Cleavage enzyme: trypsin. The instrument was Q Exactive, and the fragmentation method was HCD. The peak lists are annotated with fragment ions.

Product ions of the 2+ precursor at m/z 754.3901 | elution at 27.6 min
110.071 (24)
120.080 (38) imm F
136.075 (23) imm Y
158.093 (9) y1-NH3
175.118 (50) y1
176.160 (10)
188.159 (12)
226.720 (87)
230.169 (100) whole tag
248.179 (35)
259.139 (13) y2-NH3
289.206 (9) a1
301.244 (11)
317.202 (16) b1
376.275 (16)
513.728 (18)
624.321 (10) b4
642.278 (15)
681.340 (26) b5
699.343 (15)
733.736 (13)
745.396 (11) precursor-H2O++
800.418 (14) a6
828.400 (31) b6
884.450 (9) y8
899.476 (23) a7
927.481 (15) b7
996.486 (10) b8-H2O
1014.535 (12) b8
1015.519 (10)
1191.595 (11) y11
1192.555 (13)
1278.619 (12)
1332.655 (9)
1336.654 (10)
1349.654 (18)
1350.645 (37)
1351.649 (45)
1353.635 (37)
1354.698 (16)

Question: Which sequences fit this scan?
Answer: [TMT6plex]-SSGYGFVSFATR (prob. 99%)

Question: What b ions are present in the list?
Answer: b1, b4, b5, b6, b7 and b8.

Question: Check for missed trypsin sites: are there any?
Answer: Count: 0.